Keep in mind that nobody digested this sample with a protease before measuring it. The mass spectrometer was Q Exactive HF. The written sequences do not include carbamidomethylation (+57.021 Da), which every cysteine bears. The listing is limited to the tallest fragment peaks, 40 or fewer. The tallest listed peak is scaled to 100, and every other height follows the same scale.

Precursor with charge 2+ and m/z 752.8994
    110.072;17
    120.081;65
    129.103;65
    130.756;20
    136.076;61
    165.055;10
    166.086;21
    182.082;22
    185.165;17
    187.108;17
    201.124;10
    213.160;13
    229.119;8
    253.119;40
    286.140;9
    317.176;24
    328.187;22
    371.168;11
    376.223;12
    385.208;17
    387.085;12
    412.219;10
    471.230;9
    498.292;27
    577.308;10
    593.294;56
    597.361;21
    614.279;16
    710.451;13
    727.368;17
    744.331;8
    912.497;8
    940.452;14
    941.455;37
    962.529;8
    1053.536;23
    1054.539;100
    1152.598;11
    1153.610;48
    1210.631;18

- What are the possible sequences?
  LVDLGVLSDPGSGLY
Match probability: 99%

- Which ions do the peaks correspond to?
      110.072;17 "unassigned"
    120.081;65 "unassigned"
    129.103;65 "unassigned"
    130.756;20 "unassigned"
    136.076;61 "Imm-Y"
    165.055;10 "unassigned"
    166.086;21 "unassigned"
    182.082;22 "y1"
    185.165;17 "a2"
    187.108;17 "unassigned"
    201.124;10 "unassigned"
    213.160;13 "b2"
    229.119;8 "unassigned"
    253.119;40 "unassigned"
    286.140;9 "internal DLG"
    317.176;24 "unassigned"
    328.187;22 "b3"
    371.168;11 "unassigned"
    376.223;12 "unassigned"
    385.208;17 "internal VDLG"
    387.085;12 "unassigned"
    412.219;10 "internal PGSGL"
    471.230;9 "unassigned"
    498.292;27 "b5"
    577.308;10 "unassigned"
    593.294;56 "y6"
    597.361;21 "b6"
    614.279;16 "unassigned"
    710.451;13 "b7"
    727.368;17 "unassigned"
    744.331;8 "unassigned"
    912.497;8 "b9"
    940.452;14 "unassigned"
    941.455;37 "unassigned"
    962.529;8 "unassigned"
    1053.536;23 "unassigned"
    1054.539;100 "unassigned"
    1152.598;11 "unassigned"
    1153.610;48 "b12"
    1210.631;18 "b13"

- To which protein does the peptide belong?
  Dexamethasone-induced protein (DEXI, O95424), residues 67 to 81.

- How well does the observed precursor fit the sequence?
  Calculated m/z 752.8983 implies an error of +1.4 ppm.

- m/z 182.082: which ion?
  The ion y1 gives the peak at m/z 182.082; it corresponds to the last residue (Y), charge 1+.